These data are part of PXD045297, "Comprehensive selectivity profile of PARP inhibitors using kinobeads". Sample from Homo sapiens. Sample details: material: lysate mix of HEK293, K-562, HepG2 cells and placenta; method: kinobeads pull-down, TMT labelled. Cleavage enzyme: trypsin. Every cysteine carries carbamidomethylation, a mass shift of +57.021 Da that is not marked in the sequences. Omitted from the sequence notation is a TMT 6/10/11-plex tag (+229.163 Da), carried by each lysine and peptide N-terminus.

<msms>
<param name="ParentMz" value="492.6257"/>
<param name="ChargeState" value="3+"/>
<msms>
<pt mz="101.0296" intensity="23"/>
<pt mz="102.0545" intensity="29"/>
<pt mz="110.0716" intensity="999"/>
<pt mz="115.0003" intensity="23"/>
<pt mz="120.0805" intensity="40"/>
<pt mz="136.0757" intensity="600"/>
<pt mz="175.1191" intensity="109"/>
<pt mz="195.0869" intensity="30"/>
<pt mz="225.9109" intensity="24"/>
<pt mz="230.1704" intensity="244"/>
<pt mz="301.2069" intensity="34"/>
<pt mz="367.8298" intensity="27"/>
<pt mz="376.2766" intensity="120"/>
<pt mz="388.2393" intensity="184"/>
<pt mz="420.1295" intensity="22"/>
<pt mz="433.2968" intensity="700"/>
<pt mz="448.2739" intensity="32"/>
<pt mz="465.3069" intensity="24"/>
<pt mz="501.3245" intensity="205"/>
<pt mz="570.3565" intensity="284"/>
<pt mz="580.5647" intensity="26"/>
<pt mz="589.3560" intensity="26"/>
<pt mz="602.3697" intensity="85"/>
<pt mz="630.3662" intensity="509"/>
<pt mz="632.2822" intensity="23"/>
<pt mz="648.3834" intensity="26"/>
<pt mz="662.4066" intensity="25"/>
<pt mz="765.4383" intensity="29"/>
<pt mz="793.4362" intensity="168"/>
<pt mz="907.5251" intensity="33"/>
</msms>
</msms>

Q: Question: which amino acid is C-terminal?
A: K (lysine).

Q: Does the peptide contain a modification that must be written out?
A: No.

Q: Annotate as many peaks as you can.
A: 102.0545 [immonium E] | 110.0716 [immonium H] | 136.0757 [immonium Y] | 195.0869 [int HG] | 230.1704 [tag ion] | 376.2766 [y1] | 388.2393 [b2] | 433.2968 [y2] | 501.3245 [b3] | 570.3565 [y3] | 602.3697 [a4] | 630.3662 [b4] | 765.4383 [a5] | 793.4362 [b5]

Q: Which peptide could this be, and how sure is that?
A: SALEYLHGK
Assignment confidence: high, 99%
Runners-up: nothing close

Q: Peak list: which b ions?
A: b2, b3, b4 and b5.

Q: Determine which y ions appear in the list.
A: y1, y2 and y3.